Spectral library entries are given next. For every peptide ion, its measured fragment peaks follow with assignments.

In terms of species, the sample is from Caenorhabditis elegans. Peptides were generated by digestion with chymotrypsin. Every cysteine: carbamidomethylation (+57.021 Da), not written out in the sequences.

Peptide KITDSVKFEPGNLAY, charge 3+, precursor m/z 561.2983
155.082 / 8 internal PG
165.055 / 53
172.108 / 9
182.081 / 100 y1
197.165 / 9
242.187 / 9 b2
253.119 / 23 y2
269.125 / 41 internal PGN
277.119 / 7 internal FE
343.235 / 5 b3
354.214 / 9
382.209 / 13 internal PGNL
458.263 / 13 b4
545.294 / 5 b5
616.368 / 11
626.353 / 8 b6-H2O
656.308 / 6
661.390 / 7
673.333 / 7
772.460 / 7 b7
786.417 / 6
807.391 / 10
901.515 / 6 b8-H2O
919.526 / 7 b8
1020.574 / 6 a9
1023.547 / 6
1030.558 / 7 b9-H2O
1048.570 / 39 b9
1058.553 / 5
1075.508 / 13
1188.593 / 8
1202.646 / 17 b11
1271.671 / 8
1281.655 / 5
1287.719 / 26
1299.664 / 24 b12-NH3
1316.689 / 53 b12
1384.754 / 5
1401.778 / 11 a13
1429.774 / 8 b13
Confidence: confident, 99%

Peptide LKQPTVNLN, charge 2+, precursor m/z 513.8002
129.102 / 100
133.061 / 97 y1
136.075 / 26
165.055 / 25
173.129 / 11
181.097 / 12
182.081 / 38
183.113 / 9
183.149 / 27
199.108 / 13
200.139 / 34
211.144 / 25
214.119 / 14
222.124 / 10
224.176 / 9 b2-H2O
228.134 / 30 y2-H2O
242.186 / 46 b2
246.145 / 31 y2
280.166 / 14 internal PTV-H2O
284.124 / 19
285.156 / 17
298.176 / 10 internal PTV
315.167 / 14 internal TVN
328.223 / 23
352.235 / 10 b3-H2O
370.245 / 66 b3
381.214 / 16
391.198 / 9
412.220 / 43 internal PTVN
475.939 / 9
522.267 / 11
525.304 / 18 internal PTVNL
640.330 / 12 y6-NH3
657.357 / 15 y6
667.414 / 17 b6
703.381 / 9
713.367 / 9
730.375 / 9
731.377 / 21
781.458 / 33 b7
Confidence: confident, 99%